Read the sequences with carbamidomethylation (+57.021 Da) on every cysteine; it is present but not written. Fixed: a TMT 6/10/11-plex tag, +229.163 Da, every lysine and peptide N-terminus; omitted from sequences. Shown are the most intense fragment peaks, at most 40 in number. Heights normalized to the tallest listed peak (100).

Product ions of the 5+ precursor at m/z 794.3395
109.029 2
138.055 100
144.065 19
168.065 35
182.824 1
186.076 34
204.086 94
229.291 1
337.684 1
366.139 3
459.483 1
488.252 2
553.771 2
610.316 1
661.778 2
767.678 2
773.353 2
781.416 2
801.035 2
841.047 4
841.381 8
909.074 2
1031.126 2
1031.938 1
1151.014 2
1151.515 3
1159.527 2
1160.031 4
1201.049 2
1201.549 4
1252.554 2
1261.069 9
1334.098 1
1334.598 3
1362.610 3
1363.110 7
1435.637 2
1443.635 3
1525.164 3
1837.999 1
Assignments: b4 = 781.416, b6(2+) +GH = 488.252, b7(2+) +M = 553.771, b8(2+) +L = 610.316, oxonium HexNAc fragment = 138.055, oxonium HexNAc fragment = 144.065, oxonium HexNAc-2H2O = 168.065, oxonium HexNAc-H2O = 186.076, oxonium HexNAc = 204.086, oxonium HexHexNAc = 366.139, Y0(3+) = 773.353, Y1(3+) = 841.047, Y0(2+) = 1159.527, Y1(2+) = 1261.069, Y1+Fuc(2+) = 1334.098, Y2(2+) = 1362.610, Y2+Fuc(2+) = 1435.637, Y3(2+) = 1443.635, Y1(3+)+i = 841.381, Y0(2+)+i = 1160.031, Y1+Fuc(2+)+i = 1334.598, Y2(2+)+i = 1363.110
Possible identities:
* RHEEGHMLN(HexNAc5Hex3Fuc1)CTCFGQGR selected as M+2, strong, 90%
Mods: an N-glycan of composition HexNAc5Hex3Fuc1 on N9
Theoretical neutral mass: 3964.6598 Da
Matched intensity: 91%
Protein: Fibronectin (Fn1, P11276)
Observed mass: 3966.661 Da (M+2 peak)
Order taken from the database: R1-E4, G5-H6, N9-R17

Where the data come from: This sample is of Mus musculus origin. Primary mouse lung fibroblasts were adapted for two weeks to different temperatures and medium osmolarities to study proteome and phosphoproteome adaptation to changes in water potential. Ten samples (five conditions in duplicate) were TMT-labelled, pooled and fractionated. Sample details: material: primary lung fibroblasts; tmt channels: control, hypoosmotic, hyperosmotic, low temperature, high temperature (duplicates) mixed in one run. The digesting enzyme was trypsin. The fragmentation method was HCD, and the measurements were made on Q Exactive.